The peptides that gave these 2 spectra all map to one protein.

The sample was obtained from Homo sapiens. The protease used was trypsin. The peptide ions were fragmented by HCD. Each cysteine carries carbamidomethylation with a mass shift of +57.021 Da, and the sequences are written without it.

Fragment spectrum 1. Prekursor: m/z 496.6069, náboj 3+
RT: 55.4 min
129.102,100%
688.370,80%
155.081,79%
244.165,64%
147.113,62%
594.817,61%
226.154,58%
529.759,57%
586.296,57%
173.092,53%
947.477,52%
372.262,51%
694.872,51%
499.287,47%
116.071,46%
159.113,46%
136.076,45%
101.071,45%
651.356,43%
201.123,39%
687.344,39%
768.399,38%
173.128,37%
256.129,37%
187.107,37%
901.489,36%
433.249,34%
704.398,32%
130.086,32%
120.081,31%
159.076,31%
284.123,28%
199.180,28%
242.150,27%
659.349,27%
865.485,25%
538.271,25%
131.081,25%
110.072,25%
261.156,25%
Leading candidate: VSLLQNESVEKNK - 99%
What each peak is: {"Q immonium": 101.071, "y(1)-H2O": 129.102, "y(1)-NH3": 130.086, "y(2)++": 131.081, "y(1)": 147.113, "a(2)": 159.113, "b(2)": 187.107, "y(2)": 261.156, "y(9)-NH3++": 529.759, "y(9)++": 538.271, "y(10)-NH3++": 586.296, "y(10)++": 594.817, "y(11)++": 651.356, "y(12)++": 694.872, "y(6)": 704.398, "y(8)": 947.477}

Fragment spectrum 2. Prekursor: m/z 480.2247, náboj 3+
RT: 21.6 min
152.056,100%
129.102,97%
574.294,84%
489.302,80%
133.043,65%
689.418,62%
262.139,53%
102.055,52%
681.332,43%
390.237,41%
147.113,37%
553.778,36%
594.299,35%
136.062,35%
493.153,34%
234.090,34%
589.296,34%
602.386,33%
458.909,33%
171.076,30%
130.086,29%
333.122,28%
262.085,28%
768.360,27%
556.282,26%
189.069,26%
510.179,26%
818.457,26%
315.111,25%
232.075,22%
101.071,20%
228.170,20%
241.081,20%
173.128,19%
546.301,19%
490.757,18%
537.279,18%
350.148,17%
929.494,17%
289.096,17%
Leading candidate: CTACQESIVKDK - 99%
What each peak is: {"Q immonium": 101.071, "E immonium": 102.055, "y(1)-H2O": 129.102, "y(1)-NH3": 130.086, "a(1)": 133.043, "y(1)": 147.113, "internal VK": 228.170, "internal AC": 232.075, "a(2)": 234.090, "b(2)": 262.085, "y(2)": 262.139, "internal CQ": 289.096, "b(3)-H2O": 315.111, "b(3)": 333.122, "y(3)": 390.237, "y(4)": 489.302, "b(4)": 493.153, "y(9)++": 553.778, "y(10)++": 589.296, "y(5)": 602.386, "y(6)": 689.418, "y(7)": 818.457, "y(8)-NH3": 929.494}

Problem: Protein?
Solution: TNF receptor-associated factor 3 (TRAF3, Q13114).

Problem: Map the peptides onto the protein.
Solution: CTACQESIVKDK (88-99), VSLLQNESVEKNK (274-286).

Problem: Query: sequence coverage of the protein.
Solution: Residues covered: 25; residues in the protein: 568; coverage: 4%.